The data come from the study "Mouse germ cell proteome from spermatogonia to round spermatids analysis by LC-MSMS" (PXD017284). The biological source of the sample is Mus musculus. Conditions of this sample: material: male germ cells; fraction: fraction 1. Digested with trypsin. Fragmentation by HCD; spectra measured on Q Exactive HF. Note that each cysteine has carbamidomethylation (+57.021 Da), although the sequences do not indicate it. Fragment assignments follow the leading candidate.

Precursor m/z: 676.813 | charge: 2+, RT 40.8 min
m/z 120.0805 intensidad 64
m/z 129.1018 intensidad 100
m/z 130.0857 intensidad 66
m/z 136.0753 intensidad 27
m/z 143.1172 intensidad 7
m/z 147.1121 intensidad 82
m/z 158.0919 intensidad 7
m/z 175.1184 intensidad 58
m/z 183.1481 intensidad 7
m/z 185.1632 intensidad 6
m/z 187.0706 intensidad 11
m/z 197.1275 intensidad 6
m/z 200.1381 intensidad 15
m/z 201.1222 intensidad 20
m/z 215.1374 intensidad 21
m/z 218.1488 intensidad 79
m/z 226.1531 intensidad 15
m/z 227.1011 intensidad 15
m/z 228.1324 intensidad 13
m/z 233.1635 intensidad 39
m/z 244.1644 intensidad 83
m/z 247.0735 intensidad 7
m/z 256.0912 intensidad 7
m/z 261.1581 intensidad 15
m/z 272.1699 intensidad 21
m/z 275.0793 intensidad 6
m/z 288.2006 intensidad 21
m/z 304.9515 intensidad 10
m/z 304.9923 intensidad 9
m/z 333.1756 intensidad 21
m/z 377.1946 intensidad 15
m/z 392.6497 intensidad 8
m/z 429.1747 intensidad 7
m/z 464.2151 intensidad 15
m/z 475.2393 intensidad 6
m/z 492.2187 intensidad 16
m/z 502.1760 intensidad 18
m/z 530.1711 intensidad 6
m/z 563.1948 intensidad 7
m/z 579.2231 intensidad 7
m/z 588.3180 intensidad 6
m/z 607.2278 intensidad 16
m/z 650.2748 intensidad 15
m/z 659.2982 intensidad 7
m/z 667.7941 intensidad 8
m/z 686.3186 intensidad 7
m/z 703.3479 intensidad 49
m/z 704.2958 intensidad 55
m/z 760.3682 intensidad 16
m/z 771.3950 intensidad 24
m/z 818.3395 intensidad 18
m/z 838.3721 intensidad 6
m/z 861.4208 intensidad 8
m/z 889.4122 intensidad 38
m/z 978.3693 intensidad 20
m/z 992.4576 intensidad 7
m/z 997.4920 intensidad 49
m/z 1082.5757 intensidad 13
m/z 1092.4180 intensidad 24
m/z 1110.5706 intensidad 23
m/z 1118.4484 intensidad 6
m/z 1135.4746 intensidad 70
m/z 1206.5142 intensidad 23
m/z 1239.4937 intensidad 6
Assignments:
147.1121,y1 +K
218.1488,y2 +A
333.1756,y3 +D
464.2151,y4 +M
650.2748,y6 +GE
475.2393,b5
588.3180,b6 +L
703.3479,b7 +D
760.3682,b8 +G
889.4122,b9 +E
1135.4746,b11 +MD
1206.5142,b12 +A
129.1018,y1-H2O
130.0857,y1-NH3
200.1381,y2-H2O
201.1222,y2-NH3
686.3186,b7-NH3
1118.4484,b11-NH3
861.4208,a9
120.0805,imm F
Leading candidate: RGGGFLDGEMDAK
Estimated probability: 0.99
Not ruled out: none
PTMs: none | Calculated mass: 1351.6190 Da | Matched intensity: 48% | Species: Mus musculus | Measured neutral mass: 1351.611 Da | Order not shown by the fragments: R1-F5
Probable second peptide in the scan: IFNCNPDDMAR [z=2] - y1 175.1184, b2 261.1581, y3 377.1946, y4 492.2187, y6 704.2958, y7 818.3395, y8 978.3693, y9 1092.4180